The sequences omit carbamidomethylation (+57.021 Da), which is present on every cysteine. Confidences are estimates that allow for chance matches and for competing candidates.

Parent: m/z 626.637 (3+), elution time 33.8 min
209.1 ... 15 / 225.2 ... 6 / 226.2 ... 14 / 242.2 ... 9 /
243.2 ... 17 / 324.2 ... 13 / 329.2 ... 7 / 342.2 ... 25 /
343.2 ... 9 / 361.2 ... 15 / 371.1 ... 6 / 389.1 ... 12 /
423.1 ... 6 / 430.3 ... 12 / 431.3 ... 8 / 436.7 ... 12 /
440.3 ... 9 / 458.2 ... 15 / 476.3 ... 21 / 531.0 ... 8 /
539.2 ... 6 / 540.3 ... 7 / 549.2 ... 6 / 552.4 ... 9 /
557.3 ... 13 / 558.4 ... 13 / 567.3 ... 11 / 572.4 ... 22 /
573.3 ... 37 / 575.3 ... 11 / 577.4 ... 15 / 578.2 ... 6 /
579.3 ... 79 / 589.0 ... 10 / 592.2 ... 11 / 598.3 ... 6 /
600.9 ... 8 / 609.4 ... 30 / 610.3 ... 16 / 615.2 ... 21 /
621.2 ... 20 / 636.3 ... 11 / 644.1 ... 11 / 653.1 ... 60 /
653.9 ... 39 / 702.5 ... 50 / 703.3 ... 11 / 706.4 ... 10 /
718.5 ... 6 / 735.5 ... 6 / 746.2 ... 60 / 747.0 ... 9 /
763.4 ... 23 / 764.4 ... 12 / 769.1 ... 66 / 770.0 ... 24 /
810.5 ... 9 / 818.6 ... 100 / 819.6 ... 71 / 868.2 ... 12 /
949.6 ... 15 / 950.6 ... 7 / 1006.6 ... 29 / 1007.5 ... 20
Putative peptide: NKVTEYHGWGEFTGPR
Confidence in the match: 0.99
Mods: none
Calculated mass: 1876.8856 Da
Intensity explained: 37%
Ions assigned:
m/z 329.2: y3+
m/z 430.3: y4+
m/z 577.4: y5+
m/z 706.4: y6+
m/z 763.4: y7+
m/z 949.6: y8+
m/z 1006.6: y9+
m/z 769.1: y13++
m/z 818.6: y14++
m/z 589.0: y15+++
m/z 243.2: b2+
m/z 342.2: b3+
m/z 735.5: b6+
m/z 436.7: b7++
m/z 558.4: b9++
m/z 225.2: b2-H2O+
m/z 226.2: b2-NH3+
m/z 324.2: b3-H2O+
m/z 549.2: b9-H2O++
m/z 572.4: b5+ or y10++
m/z 578.2: y5+ 13C
m/z 764.4: y7+ 13C
m/z 950.6: y8+ 13C
m/z 1007.5: y9+ 13C

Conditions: Material from Cutibacterium granulosum DSM 20700 was analysed. Peptides were generated by digestion with trypsin. Recorded with CID fragmentation (instrument: Orbitrap Fusion Lumos). The fragment scans are low resolution (about ±0.5 m/z).